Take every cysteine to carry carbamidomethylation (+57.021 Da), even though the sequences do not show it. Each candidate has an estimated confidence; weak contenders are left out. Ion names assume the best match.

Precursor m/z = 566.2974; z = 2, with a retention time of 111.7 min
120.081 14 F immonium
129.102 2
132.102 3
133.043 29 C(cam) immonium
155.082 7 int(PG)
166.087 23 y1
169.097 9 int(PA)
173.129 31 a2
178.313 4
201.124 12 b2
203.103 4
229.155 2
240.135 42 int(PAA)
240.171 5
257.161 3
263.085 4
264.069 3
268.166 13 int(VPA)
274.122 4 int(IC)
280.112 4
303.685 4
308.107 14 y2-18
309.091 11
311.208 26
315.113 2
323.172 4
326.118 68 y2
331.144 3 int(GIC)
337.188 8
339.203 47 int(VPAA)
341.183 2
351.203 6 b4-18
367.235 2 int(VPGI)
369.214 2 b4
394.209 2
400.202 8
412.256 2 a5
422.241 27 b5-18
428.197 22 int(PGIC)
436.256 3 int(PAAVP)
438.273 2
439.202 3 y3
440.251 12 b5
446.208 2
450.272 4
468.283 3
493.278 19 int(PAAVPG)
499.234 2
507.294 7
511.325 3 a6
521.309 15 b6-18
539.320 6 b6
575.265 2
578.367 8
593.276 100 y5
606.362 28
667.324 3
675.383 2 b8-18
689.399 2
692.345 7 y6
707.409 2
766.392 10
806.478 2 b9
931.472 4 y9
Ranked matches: {"TVPAAVPGICF": "very strong, 99%"}
Mods: only the fixed ones
Formula: C52H82N12O14S
Calculated mass: 1130.5794 Da
Mass error: +0.7 ppm
Bonds covered: 7 of 10
Protein match: Fructose-bisphosphate aldolase B (ALDOB, P05062)
Protein positions: 260-270
Taxon: Homo sapiens
Peptide ends: one end was not made by the enzyme
Stretches of unproven order: T1-V2, P3-A4, P7-G8

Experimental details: The sample material stems from Homo sapiens. Sample details: method: Orbitrap Fusion Lumos, chymotrypsin digest, EThcD. Peptides were produced with chymotrypsin as the protease. Fragmentation by HCD.